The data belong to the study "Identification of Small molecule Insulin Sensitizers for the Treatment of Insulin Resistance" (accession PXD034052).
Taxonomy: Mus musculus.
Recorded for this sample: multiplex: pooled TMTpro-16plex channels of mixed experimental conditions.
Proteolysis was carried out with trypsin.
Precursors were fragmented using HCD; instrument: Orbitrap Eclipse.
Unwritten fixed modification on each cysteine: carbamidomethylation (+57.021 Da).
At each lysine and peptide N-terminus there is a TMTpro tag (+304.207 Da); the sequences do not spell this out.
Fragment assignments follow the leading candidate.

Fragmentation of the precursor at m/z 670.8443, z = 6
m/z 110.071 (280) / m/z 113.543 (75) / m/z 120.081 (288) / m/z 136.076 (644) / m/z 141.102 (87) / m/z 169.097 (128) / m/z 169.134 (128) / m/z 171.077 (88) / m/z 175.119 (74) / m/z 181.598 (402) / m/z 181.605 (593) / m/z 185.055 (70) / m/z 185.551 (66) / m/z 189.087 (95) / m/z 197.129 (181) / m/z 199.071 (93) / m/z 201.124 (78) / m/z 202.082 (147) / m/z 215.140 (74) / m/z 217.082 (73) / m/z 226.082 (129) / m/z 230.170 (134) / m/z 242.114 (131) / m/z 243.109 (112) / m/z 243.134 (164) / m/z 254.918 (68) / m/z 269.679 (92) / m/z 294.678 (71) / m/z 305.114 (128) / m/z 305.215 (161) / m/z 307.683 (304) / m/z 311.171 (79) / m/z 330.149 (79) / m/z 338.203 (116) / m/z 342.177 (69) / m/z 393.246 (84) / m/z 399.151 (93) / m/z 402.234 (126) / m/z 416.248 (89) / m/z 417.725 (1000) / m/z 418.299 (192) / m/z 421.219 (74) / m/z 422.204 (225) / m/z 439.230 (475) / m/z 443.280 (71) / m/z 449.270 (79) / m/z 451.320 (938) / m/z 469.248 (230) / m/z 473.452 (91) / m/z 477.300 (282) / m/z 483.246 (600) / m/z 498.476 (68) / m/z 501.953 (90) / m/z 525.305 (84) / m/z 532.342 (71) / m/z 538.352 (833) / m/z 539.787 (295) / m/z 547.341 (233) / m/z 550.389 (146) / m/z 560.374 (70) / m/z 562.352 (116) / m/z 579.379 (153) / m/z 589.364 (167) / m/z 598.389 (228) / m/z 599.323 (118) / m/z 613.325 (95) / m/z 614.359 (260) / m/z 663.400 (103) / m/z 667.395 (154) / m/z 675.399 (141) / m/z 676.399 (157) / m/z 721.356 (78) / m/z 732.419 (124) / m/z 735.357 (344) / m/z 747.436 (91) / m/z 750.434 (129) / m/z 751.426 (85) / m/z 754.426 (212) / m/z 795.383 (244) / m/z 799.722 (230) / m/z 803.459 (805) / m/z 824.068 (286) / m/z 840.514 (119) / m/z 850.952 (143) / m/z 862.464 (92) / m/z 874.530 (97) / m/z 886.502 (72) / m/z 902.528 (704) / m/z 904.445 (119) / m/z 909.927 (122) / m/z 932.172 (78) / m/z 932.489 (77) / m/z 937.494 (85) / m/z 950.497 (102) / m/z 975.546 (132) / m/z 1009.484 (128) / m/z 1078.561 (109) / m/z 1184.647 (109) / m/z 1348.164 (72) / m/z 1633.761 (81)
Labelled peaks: y1 = 451.320, y2 = 538.352, y2 2+ = 269.679, y3 = 667.395, y4 = 754.426, y8 2+ = 599.323, b2 = 477.300, b3 = 614.359, b3 2+ = 307.683, b5 2+ = 417.725, b6 2+ = 483.246, b7 = 1078.561, b7 2+ = 539.787, b8 2+ = 613.325, b10 2+ = 735.357, b15 2+ = 1009.484, b18 3+ = 799.722, immonium H = 110.071, immonium F = 120.081, immonium Y = 136.076, intact tag = 305.215
Best candidate: TAHYGMLFDEYQGLSHLEALEILSNESESK [probable]
Intensity explained: 39% | Backbone bonds with an ion: 14 of 29 | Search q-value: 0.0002 | Source protein: Protein Noxp20 (Fam114a1, Q9D281) | Position in protein: 287-316 | Protein's organism: Mus musculus | Observed mass: 4019.022 Da | Residues the ladder does not order: T1-A2, Y4-G5, D9-E10, Y11-S15, H16-E18, A19-I22, L23-E26